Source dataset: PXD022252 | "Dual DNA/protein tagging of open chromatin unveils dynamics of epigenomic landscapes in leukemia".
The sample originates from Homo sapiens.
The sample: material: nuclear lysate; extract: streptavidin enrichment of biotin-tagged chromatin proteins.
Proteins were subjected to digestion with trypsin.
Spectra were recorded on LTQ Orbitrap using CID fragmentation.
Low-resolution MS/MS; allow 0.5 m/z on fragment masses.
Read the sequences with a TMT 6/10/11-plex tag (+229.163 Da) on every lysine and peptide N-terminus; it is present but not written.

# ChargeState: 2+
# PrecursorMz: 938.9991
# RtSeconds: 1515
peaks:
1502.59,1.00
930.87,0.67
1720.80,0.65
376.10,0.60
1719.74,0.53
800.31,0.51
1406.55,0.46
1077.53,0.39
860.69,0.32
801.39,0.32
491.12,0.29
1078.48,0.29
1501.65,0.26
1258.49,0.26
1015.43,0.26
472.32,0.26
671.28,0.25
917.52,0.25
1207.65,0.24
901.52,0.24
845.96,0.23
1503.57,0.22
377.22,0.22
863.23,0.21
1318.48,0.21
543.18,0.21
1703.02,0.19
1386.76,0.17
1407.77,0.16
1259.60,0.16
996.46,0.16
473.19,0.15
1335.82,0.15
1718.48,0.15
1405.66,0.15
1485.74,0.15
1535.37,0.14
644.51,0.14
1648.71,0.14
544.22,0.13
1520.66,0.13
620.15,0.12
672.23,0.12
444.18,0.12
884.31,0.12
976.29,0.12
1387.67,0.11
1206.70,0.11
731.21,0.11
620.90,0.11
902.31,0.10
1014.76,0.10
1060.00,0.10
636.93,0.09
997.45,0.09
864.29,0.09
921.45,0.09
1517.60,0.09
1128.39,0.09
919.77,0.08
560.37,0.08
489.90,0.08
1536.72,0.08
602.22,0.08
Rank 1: LEAQETLNEEDK, probability 0.99
Elemental formula: C74[13C]8H135N17[15N]2O30
Calculated monoisotopic mass: 1875.9831 Da
Error: +0.3 ppm
Share of listed intensity explained: 45%
Bonds covered: 10 of 11
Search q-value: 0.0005
From protein: Bromodomain adjacent to zinc finger domain protein 2A (BAZ2A, Q9UIF9)
Peak labels:
* 376.10 = y1
* 444.18 = a2
* 472.32 = b2
* 491.12 = y2
* 543.18 = b3
* 602.22 = y3-H2O
* 620.15 = y3
* 671.28 = b4
* 672.23 = b4 M+1
* 731.21 = y4-H2O
* 800.31 = b5
* 801.39 = b5 M+1
* 863.23 = y5
* 864.29 = y5 M+1
* 884.31 = b6-NH3
* 901.52 = b6
* 930.87 = parent-NH3^2
* 976.29 = y6
* 996.46 = b7-H2O
* 1077.53 = y7
* 1078.48 = y7 M+1
* 1128.39 = b8
* 1206.70 = y8
* 1386.76 = b10
* 1387.67 = b10 M+1
* 1405.66 = y10
* 1501.65 = b11
* 1517.60 = y11-NH3